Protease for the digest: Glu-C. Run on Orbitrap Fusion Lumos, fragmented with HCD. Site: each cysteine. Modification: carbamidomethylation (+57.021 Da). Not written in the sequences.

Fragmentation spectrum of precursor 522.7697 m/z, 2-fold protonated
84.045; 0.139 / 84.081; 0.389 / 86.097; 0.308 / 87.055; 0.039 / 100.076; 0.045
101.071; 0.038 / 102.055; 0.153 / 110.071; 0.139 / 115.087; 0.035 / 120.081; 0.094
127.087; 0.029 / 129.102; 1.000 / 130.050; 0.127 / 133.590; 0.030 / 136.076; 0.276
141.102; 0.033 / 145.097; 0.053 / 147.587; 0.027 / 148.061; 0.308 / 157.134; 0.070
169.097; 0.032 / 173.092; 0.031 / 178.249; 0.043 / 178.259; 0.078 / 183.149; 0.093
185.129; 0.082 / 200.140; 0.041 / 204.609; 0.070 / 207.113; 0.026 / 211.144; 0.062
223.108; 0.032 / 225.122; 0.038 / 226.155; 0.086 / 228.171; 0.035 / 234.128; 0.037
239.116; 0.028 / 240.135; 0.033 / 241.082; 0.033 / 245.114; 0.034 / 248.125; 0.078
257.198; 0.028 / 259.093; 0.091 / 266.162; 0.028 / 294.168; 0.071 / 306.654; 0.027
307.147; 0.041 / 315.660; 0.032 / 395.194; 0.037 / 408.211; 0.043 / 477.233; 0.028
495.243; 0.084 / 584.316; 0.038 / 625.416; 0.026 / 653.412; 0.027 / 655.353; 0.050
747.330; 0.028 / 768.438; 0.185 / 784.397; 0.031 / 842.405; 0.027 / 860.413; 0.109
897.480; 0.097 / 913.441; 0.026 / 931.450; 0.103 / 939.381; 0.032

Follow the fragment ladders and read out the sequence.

Precursor at m/z 522.7697 and 2+, hence neutral mass 1043.525 Da.

Here is the y series, read from the C-terminus and starting from water plus a proton (19.018):
y1 148.061: +129.043 = E
y ion 747.330: +599.269 = an open gap
y ion 860.413: +113.083 = L/I
y ion 931.450: +71.037 = A
Last y ion to whole peptide (MH+): 113.08 = L/I

b series, N-terminal end first, starting from the mass of a proton (1.007):
b2 185.129: +184.122 = a gap that may be A + L/I (this step gives no order)
b ion 653.412: +468.283 = an open gap
b ion 768.438: +115.026 = D
b ion 897.480: +129.042 = E
The gap from the last b ion to the whole peptide (MH+, less water) is 129.04, which corresponds to E

b 653.412 plus y 747.330 differs from the neutral mass plus two protons by 355.20 = an open gap

So far the sequence reads LAL[355.20 Da]DEE, with masses in place of the unread parts. I and L are not distinguished.

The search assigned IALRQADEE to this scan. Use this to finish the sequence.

355.20 Da is RQA, whose residues add up to 355.197.
Calculated mass 1043.525 Da; observed 1043.525 Da.

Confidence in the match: 99%
Peak annotations: 148.061 y1 | 747.330 y6 | 860.413 y7 | 931.450 y8 | 185.129 b2 | 653.412 b6 | 768.438 b7 | 897.480 b8 | 130.050 y1-H2O | 259.093 y2-H2O | 842.405 y7-H2O | 913.441 y8-H2O | 157.134 a2 | 625.416 a6 | 84.045 immonium E-H2O | 86.097 immonium L/I | 101.071 immonium Q | 102.055 immonium E